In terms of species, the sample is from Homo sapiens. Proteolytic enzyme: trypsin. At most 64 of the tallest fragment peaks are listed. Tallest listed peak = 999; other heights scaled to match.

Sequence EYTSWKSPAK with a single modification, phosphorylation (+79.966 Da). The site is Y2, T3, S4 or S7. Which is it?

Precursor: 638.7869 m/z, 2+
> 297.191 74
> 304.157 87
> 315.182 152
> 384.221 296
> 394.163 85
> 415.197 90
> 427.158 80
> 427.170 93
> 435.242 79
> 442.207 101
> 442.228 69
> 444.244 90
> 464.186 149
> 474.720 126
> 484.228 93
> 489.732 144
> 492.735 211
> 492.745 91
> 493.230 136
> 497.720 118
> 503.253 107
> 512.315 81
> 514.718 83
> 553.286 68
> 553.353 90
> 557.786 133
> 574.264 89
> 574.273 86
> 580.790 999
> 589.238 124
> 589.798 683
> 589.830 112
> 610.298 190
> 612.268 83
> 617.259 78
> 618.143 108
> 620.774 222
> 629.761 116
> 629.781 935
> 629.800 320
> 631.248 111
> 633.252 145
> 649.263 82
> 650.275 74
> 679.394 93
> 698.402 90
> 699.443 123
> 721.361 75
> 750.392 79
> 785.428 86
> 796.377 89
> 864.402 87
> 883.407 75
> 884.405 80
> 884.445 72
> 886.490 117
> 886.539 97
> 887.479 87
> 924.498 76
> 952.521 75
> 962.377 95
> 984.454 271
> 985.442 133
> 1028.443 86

The site is S7, and the peptide is written EYTSWKS(+79.97)PAK. A fit to y5+ at 610.298 and y6+ at 796.377 is obtained with S7 and not with S4. When tested against y7++ at 442.207, y5+ at 610.298 and y6+ at 796.377, the placement at S7 holds and the placement at T3 does not. Looking at y8++ at 492.735, y5+ at 610.298 and y8+ at 984.454, the match is with S7, not with Y2.

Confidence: very strong, 99%
Ion assignments: 297.191 is y3-H2O+, 315.182 is int(WK), 384.221 is y4-H3PO4+, 394.163 is b3+, 442.207 is y7++, 464.186 is y4-H2O+, 492.735 is y8++, 512.315 is y5-H3PO4+, 574.264 is y9++, 589.798 is prec-H3PO4++, 610.298 is y5+, 629.781 is prec-H2O++, 649.263 is b5-H2O+, 698.402 is y6-H3PO4+, 785.428 is y7-H3PO4+, 796.377 is y6+, 864.402 is b7-H3PO4+, 883.407 is y7+, 884.405 is y7+ 13C, 886.490 is y8-H3PO4+, 962.377 is b7+, 984.454 is y8+